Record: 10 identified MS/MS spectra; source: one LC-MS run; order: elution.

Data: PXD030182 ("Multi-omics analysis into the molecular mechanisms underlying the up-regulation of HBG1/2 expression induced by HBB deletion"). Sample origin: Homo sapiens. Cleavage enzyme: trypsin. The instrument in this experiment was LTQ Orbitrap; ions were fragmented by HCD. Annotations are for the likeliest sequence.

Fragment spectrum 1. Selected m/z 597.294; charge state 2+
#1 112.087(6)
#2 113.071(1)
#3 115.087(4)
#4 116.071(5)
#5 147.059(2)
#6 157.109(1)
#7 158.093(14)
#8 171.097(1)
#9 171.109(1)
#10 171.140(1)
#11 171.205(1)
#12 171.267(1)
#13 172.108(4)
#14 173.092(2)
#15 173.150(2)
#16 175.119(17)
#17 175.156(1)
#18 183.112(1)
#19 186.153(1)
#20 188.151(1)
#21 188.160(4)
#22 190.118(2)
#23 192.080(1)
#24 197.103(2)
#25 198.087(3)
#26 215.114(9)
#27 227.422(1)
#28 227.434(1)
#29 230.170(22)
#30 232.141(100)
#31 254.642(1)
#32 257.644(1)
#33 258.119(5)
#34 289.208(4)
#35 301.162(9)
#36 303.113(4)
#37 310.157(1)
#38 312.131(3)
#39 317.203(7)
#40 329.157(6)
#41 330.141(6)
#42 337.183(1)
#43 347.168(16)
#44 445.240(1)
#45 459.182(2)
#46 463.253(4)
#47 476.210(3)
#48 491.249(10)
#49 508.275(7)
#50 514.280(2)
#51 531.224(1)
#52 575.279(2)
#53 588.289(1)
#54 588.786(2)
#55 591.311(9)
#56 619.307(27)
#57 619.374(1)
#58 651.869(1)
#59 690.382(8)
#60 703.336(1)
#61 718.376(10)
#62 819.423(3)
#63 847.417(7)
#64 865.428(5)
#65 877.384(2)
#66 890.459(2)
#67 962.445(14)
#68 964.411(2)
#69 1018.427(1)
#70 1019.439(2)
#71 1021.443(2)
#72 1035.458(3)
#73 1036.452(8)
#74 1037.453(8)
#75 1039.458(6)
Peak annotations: y1 at 175.119, y2 at 232.141, y3 at 347.168, y4 at 476.210, y5 at 575.279, y6 at 703.336, y7 at 877.384, b1 at 317.203, b2 at 491.249, b3 at 619.307, b4 at 718.376, b5 at 847.417, b6 at 962.445, y1-H2O at 157.109, y1-NH3 at 158.093, y2-NH3 at 215.114, y3-H2O at 329.157, y3-NH3 at 330.141, y4-NH3 at 459.182, a1 at 289.208, a2 at 463.253, a3 at 591.311, a4 at 690.382, a5 at 819.423, precursor-H2O++ at 588.289, internal C[+71.0371]Q at 303.113, internal C[+71.0371]QVE at 531.224, R-NH3 immonium at 112.087, tag ion at 230.170, precursor-H2O++ isotope at 588.786
Best candidate: [+229.1629]-SC[+71.0371]QVEN[+0.9840]GR
Probability correct: 90%

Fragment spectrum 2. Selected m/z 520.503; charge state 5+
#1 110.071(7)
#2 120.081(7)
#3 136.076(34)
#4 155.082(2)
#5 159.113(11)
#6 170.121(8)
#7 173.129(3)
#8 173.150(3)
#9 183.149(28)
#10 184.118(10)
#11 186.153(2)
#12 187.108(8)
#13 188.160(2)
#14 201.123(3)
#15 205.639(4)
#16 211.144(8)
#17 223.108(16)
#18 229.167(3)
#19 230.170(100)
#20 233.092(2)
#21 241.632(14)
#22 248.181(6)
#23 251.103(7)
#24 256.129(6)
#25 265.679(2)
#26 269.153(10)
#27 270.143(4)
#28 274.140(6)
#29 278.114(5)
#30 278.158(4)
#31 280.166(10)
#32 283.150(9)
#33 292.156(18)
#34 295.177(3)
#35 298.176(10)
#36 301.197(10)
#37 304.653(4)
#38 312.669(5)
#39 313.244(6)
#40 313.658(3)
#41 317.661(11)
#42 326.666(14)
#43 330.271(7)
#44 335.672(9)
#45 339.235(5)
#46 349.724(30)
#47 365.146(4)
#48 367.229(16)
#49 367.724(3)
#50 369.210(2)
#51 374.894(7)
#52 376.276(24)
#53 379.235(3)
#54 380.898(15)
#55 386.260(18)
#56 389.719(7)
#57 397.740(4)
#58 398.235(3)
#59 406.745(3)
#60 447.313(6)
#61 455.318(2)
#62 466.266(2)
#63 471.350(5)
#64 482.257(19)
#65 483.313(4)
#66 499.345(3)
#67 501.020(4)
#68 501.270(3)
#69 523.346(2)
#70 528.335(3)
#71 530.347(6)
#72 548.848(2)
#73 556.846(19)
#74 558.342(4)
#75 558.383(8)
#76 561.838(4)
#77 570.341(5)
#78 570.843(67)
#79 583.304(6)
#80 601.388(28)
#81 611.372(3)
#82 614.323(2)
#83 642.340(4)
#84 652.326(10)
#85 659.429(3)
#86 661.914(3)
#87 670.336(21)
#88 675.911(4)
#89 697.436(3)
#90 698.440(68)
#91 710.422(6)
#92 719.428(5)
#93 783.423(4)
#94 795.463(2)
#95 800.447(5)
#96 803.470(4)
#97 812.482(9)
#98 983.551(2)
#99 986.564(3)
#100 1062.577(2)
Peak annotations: y1 at 376.276, y2 at 447.313, y3 at 530.347, y3++ at 265.679, y4 at 601.388, y4++ at 301.197, y5 at 698.440, y5++ at 349.724, y6 at 812.482, y6++ at 406.745, y8 at 1062.577, b1 at 367.229, b1++ at 184.118, b2 at 482.257, b2++ at 241.632, b3 at 583.304, b3++ at 292.156, b4 at 670.336, b4++ at 335.672, b5 at 783.423, b6++ at 570.843, b6+++ at 380.898, b8++ at 675.911, b9++ at 719.428, y6-NH3 at 795.463, y6-H2O++ at 397.740, y6-NH3++ at 398.235, b3-H2O++ at 283.150, b4-H2O at 652.326, b4-H2O++ at 326.666, b6-H2O++ at 561.838, b9-H2O++ at 710.422, b11-H2O++ at 803.470, a1 at 339.235, a4 at 642.340, internal AT[Dehydrated] at 155.082, internal SV-CO at 159.113, internal SL-CO at 173.129, internal PI-CO at 183.149, internal SV at 187.108, internal SL at 201.123, internal PI at 211.144, internal SY-CO at 223.108, internal SY-H2O at 233.092, internal SY at 251.103, internal SVS-H2O at 256.129, internal SVS at 274.140, internal YN at 278.114, internal PIS-H2O at 280.166, internal PIS at 298.176, internal SYN at 365.146, internal K[TMT6plex]P at 455.318, internal LK[TMT6plex] at 471.350, internal SLK[TMT6plex] at 558.383, internal TSLK[TMT6plex] at 659.429, H immonium at 110.071, Y immonium at 136.076, tag ion at 230.170
Best candidate: [TMT6plex]-HDTSLK[TMT6plex]PISVSYNPAT[Dehydrated]AK[TMT6plex]
Probability correct: 90%

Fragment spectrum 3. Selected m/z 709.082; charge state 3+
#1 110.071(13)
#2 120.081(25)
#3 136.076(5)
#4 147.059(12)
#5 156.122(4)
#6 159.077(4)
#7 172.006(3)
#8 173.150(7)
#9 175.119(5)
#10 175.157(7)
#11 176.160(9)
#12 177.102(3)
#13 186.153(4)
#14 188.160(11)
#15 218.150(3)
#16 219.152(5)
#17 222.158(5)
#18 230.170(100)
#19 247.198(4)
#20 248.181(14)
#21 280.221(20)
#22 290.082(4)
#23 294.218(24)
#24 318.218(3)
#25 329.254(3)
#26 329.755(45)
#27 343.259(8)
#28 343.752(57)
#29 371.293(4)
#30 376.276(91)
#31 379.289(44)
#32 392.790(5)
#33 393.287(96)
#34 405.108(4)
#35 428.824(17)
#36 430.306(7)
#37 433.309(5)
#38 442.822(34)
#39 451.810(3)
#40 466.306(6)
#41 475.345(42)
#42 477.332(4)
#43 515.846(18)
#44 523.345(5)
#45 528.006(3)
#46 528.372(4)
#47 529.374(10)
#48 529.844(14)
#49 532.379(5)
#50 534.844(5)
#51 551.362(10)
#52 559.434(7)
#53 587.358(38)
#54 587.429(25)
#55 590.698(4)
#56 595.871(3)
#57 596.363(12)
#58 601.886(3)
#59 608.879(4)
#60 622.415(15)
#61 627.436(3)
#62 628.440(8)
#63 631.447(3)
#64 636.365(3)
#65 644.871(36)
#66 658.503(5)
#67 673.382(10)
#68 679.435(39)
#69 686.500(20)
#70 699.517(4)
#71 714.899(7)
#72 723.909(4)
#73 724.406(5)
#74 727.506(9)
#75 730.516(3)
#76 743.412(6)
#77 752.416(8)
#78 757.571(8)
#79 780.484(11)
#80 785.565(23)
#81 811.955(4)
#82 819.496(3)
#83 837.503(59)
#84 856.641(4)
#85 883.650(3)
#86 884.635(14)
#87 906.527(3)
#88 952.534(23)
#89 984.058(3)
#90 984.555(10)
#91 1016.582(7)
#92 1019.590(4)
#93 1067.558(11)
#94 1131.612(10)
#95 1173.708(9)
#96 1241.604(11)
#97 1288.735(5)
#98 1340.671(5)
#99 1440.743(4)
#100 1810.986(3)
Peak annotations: y1 at 376.276, y2 at 475.345, y3 at 622.415, y4 at 679.435, y5 at 780.484, y6 at 837.503, y7 at 952.534, y8 at 1067.558, y9 at 1241.604, y10 at 1340.671, b1 at 587.429, b1++ at 294.218, b2 at 686.500, b2++ at 343.752, b3 at 785.565, b3++ at 393.287, b4 at 884.635, b4++ at 442.822, b5++ at 529.844, b6 at 1173.708, b6++ at 587.358, b7 at 1288.735, b7++ at 644.871, b8++ at 673.382, b9++ at 723.909, b10++ at 752.416, y6-H2O at 819.496, b9-H2O++ at 714.899, b10-H2O++ at 743.412, a1 at 559.434, a2 at 658.503, a3 at 757.571, a4 at 856.641, internal GT at 159.077, internal C[+71.0371]D at 290.082, internal C[+71.0371]DN[+0.9840] at 405.108, F immonium at 120.081, tag ion at 230.170, b9++ isotope at 724.406
Best candidate: [+229.1629]-K[+229.1629]VVVC[+71.0371]DN[+0.9840]GTGFVK[+229.1629]
Probability correct: 90%

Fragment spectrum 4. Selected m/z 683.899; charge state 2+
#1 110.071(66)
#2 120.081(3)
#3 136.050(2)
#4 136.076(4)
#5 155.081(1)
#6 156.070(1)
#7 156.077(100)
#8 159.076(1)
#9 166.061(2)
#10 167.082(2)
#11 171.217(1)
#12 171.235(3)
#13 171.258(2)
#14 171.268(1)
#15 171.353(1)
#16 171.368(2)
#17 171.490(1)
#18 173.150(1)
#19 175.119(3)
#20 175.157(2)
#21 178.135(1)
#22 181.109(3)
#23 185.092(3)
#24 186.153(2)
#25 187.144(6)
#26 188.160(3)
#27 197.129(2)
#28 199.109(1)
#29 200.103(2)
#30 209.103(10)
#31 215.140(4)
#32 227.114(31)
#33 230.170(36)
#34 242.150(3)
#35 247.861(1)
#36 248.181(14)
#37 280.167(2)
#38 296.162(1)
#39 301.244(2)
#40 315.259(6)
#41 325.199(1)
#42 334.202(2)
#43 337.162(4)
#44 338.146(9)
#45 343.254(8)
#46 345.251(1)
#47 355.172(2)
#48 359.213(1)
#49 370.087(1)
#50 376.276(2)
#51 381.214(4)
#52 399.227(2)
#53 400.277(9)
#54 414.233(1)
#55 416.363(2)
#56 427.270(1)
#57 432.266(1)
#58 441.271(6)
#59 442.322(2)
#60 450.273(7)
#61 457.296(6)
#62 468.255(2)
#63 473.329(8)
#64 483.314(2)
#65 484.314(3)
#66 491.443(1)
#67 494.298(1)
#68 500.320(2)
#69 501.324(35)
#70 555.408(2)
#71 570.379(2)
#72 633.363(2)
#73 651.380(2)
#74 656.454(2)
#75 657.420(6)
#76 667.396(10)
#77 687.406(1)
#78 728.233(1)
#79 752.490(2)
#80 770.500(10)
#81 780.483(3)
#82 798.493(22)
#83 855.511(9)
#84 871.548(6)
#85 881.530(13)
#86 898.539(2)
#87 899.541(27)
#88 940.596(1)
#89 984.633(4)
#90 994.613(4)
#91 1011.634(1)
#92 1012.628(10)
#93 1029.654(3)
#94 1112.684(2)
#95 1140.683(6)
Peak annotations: y1 at 156.077, y2 at 227.114, y3 at 355.172, y4 at 468.255, b1 at 343.254, b2 at 400.277, b3 at 501.324, b6 at 798.493, b7 at 899.541, b8 at 1012.628, b9 at 1140.683, y2-H2O at 209.103, y3-H2O at 337.162, y3-NH3 at 338.146, b3-H2O at 483.314, b5-H2O at 667.396, b6-H2O at 780.483, b7-H2O at 881.530, b8-H2O at 994.613, a1 at 315.259, a3 at 473.329, a6 at 770.500, a7 at 871.548, a8 at 984.633, a9 at 1112.684, internal GT at 159.076, internal PS-H2O at 167.082, internal PS at 185.092, internal LT-CO at 187.144, internal LT-H2O at 197.129, internal TP at 199.109, internal QA at 200.103, internal LT at 215.140, internal LQ at 242.150, internal TPSL at 399.227, internal TLQA at 414.233, H immonium at 110.071, tag ion at 230.170
Best candidate: [TMT6plex]-LGTPSLTLQAH
Probability correct: 99%

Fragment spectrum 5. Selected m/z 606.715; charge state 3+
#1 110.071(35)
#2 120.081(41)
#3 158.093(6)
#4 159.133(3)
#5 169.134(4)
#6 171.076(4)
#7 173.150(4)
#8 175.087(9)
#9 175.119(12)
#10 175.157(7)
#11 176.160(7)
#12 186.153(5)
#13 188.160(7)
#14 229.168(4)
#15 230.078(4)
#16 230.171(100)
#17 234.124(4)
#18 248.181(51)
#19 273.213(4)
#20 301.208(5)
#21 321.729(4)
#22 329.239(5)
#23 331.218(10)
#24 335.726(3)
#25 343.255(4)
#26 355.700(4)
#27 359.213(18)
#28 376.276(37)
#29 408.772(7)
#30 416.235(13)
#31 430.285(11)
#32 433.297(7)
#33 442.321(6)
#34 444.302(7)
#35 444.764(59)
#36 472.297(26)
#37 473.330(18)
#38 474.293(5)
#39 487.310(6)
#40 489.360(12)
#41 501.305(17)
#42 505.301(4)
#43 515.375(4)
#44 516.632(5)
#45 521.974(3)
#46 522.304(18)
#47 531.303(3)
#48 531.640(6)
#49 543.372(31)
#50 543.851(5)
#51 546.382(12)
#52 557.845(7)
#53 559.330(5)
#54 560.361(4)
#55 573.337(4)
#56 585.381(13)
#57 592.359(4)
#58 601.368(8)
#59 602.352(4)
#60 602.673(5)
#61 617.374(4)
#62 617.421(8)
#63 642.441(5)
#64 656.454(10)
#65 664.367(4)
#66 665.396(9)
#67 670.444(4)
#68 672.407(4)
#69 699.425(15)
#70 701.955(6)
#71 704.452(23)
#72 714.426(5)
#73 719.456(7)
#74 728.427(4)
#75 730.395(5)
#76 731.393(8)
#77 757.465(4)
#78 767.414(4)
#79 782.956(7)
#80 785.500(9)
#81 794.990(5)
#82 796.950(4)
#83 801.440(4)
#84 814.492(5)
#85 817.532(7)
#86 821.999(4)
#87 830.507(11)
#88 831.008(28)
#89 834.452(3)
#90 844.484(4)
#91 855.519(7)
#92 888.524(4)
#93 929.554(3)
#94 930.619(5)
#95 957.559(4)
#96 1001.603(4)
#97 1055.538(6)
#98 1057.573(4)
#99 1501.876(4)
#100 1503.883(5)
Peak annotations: y1 at 376.276, y2 at 489.360, y3 at 546.382, y4 at 617.421, y5 at 704.452, y6 at 817.532, y7 at 930.619, y9++ at 701.955, b1 at 301.208, b2 at 416.235, b4 at 888.524, b4++ at 444.764, b5 at 1001.603, b5++ at 501.305, b6++ at 557.845, b7++ at 601.368, b9++ at 665.396, b7-H2O++ at 592.359, a1 at 273.213, tag ion at 230.171
Best candidate: [TMT6plex]-AN[Deamidated]K[TMT6plex]DLISAGLK[TMT6plex]
Probability correct: 99%

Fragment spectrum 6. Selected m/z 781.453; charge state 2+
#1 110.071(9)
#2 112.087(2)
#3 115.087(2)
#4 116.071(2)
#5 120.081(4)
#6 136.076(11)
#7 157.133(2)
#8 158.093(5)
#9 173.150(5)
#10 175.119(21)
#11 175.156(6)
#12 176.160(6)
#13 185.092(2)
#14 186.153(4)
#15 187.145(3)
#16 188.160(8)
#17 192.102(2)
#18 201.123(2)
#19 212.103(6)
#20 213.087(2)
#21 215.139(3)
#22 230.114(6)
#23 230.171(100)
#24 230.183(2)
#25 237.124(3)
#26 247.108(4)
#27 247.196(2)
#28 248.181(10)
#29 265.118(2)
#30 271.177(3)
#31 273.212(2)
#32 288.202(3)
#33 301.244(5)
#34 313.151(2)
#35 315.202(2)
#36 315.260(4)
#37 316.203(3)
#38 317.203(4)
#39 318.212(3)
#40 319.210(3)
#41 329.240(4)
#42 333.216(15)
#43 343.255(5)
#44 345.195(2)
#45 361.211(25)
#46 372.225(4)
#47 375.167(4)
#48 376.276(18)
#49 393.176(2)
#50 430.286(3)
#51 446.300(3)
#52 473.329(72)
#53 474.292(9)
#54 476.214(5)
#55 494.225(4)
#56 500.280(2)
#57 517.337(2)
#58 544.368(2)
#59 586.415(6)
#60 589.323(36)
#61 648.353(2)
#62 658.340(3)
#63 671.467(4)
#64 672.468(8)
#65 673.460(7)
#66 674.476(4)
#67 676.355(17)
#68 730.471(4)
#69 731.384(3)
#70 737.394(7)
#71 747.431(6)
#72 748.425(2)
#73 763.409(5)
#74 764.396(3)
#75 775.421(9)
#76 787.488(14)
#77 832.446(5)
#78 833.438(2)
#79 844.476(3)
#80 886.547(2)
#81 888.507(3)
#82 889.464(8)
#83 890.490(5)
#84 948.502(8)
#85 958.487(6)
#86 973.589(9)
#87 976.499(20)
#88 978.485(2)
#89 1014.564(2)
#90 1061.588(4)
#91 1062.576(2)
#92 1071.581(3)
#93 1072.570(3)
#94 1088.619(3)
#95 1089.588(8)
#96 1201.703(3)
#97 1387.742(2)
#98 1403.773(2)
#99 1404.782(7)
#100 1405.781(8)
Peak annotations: y1 at 376.276, y2 at 473.329, y3 at 586.415, y5 at 730.471, y6 at 787.488, y8 at 973.589, y9 at 1088.619, y10 at 1201.703, b1 at 361.211, b2 at 474.292, b3 at 589.323, b4 at 676.355, b5 at 775.421, b6 at 832.446, b7 at 889.464, b8 at 976.499, b9 at 1089.588, b4-H2O at 658.340, b8-H2O at 958.487, b9-H2O at 1071.581, a1 at 333.216, a2 at 446.300, a5 at 747.431, a8 at 948.502, a9 at 1061.588, internal SL at 201.123, tag ion at 230.171
Best candidate: [TMT6plex]-MLDSVGGSLPK[TMT6plex]
Probability correct: 99%

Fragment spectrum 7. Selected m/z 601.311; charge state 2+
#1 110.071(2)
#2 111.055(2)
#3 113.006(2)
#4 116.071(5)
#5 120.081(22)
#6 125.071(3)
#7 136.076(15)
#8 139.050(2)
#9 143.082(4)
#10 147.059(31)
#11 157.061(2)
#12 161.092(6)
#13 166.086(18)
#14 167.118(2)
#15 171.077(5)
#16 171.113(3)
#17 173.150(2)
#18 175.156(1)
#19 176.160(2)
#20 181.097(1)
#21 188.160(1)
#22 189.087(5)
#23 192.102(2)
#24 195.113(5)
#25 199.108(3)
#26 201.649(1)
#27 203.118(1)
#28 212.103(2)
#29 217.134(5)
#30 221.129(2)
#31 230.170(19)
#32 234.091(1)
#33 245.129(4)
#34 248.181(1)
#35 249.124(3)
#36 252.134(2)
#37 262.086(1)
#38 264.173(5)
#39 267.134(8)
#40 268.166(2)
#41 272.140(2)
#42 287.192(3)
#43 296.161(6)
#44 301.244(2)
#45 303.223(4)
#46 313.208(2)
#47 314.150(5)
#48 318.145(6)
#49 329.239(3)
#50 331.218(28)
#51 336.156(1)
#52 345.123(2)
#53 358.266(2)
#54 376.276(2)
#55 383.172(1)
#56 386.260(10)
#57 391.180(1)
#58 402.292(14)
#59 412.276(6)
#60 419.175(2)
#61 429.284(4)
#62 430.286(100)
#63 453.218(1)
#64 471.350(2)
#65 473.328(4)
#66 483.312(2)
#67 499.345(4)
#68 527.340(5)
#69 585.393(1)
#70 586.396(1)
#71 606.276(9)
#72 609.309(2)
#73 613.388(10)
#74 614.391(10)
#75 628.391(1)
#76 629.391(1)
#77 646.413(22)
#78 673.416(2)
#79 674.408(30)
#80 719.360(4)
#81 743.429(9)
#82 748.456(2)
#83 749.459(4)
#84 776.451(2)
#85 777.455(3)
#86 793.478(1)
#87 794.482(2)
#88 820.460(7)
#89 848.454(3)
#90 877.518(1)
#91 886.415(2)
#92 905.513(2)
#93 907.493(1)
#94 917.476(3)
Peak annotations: y1 at 166.086, y2 at 267.134, b1 at 331.218, b2 at 430.286, b3 at 527.340, b4 at 674.408, b5 at 848.454, y2-H2O at 249.124, y3-H2O at 336.156, b2-H2O at 412.276, b6-H2O at 917.476, a1 at 303.223, a2 at 402.292, a3 at 499.345, a4 at 646.413, a5 at 820.460, internal ST-CO at 161.092, internal ST-H2O at 171.077, internal ST at 189.087, internal PF-CO at 217.134, internal C[+71.0371]S-CO at 234.091, internal PF at 245.129, internal C[+71.0371]S at 262.086, internal PFC[+71.0371] at 419.175, F immonium at 120.081, tag ion at 230.170
Best candidate: [+229.1629]-TVPFC[+71.0371]STF
Probability correct: 90%

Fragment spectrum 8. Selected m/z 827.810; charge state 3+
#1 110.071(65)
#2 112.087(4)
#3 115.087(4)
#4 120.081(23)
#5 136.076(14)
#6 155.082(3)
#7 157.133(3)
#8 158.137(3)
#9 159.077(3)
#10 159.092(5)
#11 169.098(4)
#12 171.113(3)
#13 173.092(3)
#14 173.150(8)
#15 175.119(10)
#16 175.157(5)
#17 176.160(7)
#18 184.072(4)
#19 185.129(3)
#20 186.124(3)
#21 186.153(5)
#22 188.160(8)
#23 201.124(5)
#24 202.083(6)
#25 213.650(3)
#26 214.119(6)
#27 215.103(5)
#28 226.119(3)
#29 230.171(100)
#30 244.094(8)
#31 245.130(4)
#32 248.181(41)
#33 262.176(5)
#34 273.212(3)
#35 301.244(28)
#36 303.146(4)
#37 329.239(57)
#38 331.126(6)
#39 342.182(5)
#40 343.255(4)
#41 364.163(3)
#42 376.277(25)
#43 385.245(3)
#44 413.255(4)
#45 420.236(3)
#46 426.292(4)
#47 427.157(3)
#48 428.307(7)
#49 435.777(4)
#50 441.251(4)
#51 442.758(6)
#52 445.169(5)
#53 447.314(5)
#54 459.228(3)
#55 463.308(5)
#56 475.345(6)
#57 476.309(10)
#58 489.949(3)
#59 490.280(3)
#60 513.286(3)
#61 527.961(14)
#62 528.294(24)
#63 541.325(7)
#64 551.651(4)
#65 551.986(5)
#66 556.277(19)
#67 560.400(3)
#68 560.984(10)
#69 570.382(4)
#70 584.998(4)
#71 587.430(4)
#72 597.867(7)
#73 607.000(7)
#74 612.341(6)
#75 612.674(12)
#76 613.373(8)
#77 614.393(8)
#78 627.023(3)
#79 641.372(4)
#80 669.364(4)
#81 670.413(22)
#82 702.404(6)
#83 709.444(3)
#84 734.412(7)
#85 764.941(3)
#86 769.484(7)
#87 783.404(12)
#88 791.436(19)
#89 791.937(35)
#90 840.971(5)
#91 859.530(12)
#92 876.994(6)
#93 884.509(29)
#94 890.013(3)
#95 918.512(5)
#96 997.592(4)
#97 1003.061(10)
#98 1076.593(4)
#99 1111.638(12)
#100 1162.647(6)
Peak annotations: y1 at 376.277, y2 at 447.314, y3 at 560.400, y6 at 859.530, y9++ at 614.393, y12++ at 764.941, y14++ at 890.013, y16++ at 1003.061, y17++ at 1076.593, b1 at 329.239, b2 at 476.309, b4 at 702.404, b5++ at 420.236, a1 at 301.244, internal PEH at 364.163, H immonium at 110.071, R-NH3 immonium at 112.087, F immonium at 120.081, tag ion at 230.171
Best candidate: [TMT6plex]-VFPEHIGEDVLRPAMLAK[TMT6plex] at M+1
Probability correct: 99%

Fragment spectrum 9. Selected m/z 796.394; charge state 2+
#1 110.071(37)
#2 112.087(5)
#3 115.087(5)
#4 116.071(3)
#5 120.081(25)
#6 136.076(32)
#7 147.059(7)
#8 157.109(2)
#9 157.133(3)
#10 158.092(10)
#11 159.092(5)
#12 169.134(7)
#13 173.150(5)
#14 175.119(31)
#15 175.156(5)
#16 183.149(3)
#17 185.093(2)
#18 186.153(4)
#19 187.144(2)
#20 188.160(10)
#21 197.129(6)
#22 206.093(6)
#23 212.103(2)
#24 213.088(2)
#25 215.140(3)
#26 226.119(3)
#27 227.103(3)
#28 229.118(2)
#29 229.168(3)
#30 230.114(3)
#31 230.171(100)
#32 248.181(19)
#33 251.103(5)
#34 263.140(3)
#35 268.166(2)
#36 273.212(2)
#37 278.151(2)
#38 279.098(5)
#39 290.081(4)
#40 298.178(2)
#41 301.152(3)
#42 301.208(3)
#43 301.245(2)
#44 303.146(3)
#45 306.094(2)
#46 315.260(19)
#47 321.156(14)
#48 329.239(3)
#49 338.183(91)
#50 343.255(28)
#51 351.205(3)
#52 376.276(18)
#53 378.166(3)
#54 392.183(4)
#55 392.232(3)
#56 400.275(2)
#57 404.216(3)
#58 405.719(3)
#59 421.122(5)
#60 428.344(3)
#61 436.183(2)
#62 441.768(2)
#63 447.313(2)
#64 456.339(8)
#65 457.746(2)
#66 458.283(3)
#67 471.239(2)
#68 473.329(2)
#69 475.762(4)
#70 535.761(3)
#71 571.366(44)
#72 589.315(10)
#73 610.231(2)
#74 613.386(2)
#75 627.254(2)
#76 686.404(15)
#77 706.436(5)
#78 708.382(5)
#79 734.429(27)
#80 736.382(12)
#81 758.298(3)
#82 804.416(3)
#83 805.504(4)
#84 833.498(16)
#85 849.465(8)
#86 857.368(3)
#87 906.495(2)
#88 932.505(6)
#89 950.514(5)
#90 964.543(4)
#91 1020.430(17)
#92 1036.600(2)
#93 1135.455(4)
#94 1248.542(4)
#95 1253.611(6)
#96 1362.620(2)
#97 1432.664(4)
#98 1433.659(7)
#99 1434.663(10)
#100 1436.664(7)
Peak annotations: y1 at 175.119, y2 at 338.183, y4 at 627.254, y5 at 758.298, y6 at 857.368, y7 at 1020.430, y8 at 1135.455, y9 at 1248.542, b1 at 343.255, b2 at 456.339, b3 at 571.366, b4 at 734.429, b5 at 833.498, b6 at 964.543, b8 at 1253.611, y1-H2O at 157.109, y1-NH3 at 158.092, y2-NH3 at 321.156, y3-NH3 at 436.183, y4-NH3 at 610.231, a1 at 315.260, a2 at 428.344, a4 at 706.436, a5 at 805.504, internal LD at 229.118, internal DY-CO at 251.103, internal YV at 263.140, internal DY at 279.098, internal C[+71.0371]D at 290.081, internal MC[+71.0371] at 306.094, internal DYV at 378.166, internal LDY at 392.183, internal MC[+71.0371]D at 421.122, R-NH3 immonium at 112.087, Y immonium at 136.076, tag ion at 230.171
Best candidate: [+229.1629]-LLDYVMC[+71.0371]DYR at M+1
Probability correct: 90%

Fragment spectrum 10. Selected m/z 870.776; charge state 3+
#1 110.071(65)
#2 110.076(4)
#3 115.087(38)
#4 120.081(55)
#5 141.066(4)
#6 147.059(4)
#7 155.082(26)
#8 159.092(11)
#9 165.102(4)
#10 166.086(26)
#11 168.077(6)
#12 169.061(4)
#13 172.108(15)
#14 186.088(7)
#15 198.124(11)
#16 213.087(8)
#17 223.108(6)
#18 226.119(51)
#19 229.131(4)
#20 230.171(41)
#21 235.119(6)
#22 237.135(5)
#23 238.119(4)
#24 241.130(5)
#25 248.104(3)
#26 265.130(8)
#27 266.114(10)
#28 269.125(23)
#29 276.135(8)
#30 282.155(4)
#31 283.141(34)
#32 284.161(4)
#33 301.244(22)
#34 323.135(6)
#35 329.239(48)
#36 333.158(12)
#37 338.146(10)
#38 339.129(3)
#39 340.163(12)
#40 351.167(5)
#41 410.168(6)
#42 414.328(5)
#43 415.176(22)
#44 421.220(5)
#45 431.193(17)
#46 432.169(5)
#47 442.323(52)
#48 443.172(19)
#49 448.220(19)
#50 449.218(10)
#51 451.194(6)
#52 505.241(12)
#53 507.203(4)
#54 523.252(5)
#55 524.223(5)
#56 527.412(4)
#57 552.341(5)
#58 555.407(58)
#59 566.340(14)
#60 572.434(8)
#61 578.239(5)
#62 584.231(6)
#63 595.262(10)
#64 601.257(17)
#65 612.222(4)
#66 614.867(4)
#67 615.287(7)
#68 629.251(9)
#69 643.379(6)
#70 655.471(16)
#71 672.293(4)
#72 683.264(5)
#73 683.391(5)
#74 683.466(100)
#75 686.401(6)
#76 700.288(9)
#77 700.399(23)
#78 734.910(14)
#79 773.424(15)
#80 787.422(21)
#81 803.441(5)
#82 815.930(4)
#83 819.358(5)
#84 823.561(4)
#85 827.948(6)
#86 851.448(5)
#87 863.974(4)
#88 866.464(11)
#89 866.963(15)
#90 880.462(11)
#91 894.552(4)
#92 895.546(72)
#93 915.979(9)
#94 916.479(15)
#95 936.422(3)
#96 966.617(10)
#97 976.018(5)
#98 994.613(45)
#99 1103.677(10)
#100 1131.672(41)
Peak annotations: y1 at 166.086, y2 at 223.108, y3 at 351.167, y4 at 448.220, y5 at 505.241, b1 at 329.239, b2 at 442.323, b3 at 555.407, b4 at 683.466, b6 at 895.546, b7 at 994.613, b8 at 1131.672, b8++ at 566.340, b9++ at 614.867, b10++ at 643.379, b11++ at 700.399, b12++ at 787.422, b13++ at 880.462, b14++ at 915.979, y3-H2O at 333.158, y4-NH3 at 431.193, a1 at 301.244, a2 at 414.328, a3 at 527.412, a4 at 655.471, a7 at 966.617, a8 at 1103.677, internal PG at 155.082, internal QG at 186.088, internal QP-CO at 198.124, internal PD at 213.087, internal QP at 226.119, internal HP at 235.119, internal VH at 237.135, internal PGN at 269.125, internal FQ at 276.135, internal QGP at 283.141, internal GPQG at 340.163, internal C[+71.0371]WA at 432.169, internal PGNC[+71.0371] at 443.172, internal PDVH at 449.218, internal PGNC[+71.0371]W at 629.251, internal PGNC[+71.0371]WA at 700.288, H immonium at 110.071, F immonium at 120.081, W immonium at 159.092, tag ion at 230.171, b14++ isotope at 916.479
Best candidate: [+229.1629]-VILQPDVHPGNC[+71.0371]WAFQGPQGF
Probability correct: 90%